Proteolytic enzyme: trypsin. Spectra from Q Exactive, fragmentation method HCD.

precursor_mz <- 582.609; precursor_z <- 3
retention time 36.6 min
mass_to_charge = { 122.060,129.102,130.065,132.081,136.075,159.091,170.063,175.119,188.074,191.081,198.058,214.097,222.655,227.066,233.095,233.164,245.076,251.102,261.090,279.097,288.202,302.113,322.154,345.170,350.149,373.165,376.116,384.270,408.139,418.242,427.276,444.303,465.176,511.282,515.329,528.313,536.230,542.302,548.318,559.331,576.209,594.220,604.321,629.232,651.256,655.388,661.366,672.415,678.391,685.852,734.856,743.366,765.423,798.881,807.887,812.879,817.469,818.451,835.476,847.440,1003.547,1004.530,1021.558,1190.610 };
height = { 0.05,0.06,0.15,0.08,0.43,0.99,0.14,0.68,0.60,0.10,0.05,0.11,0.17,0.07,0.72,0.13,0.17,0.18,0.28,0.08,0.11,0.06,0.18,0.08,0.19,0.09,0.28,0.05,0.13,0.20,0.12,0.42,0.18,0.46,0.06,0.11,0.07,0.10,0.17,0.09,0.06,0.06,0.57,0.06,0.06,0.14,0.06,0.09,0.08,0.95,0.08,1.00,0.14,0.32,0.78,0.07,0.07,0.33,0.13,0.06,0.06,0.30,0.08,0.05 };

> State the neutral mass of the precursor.
By the relation M = (m/z − 1.00728) × 3, M is 1744.805 Da.

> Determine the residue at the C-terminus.
Arginine (R)

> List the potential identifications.
MEDYWWYLDLRR
ID confidence: almost certain

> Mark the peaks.
- y1 +R, 175.119
- y3 +LR, 444.303
- y3++, 222.655
- y4 +D, 559.331
- y5 +L, 672.415
- y6 +Y, 835.476
- y6++, 418.242
- y7 +W, 1021.558
- y7++, 511.282
- y8++ +W, 604.321
- y9++ +Y, 685.852
- y10++ +D, 743.366
- y11++ +E, 807.887
- b2 +ME, 261.090
- b3 +D, 376.116
- y3-NH3, 427.276
- y4-NH3, 542.302
- y5-NH3, 655.388
- y6-H2O, 817.469
- y6-NH3, 818.451
- y7-H2O, 1003.547
- y7-NH3, 1004.530
- y8-NH3, 1190.610
- y10-NH3++, 734.856
- y11-H2O++, 798.881
- a2, 233.095
- int. ED-H2O, 227.066
- int. ED, 245.076
- int. DY-CO, 251.102
- int. DY, 279.097
- int. YW-CO, 322.154
- int. WW-CO, 345.170
- int. YW, 350.149
- int. WW, 373.165
- int. EDY, 408.139
- int. DYW, 465.176
- int. YWW, 536.230
- int. EDYW, 594.220
- int. DYWW, 651.256
- imm(Y), 136.075
- imm(W), 159.091

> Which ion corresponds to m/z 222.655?
Assignment for m/z 222.655: y3++, i.e. the last 3 residues (LRR), charge 2+.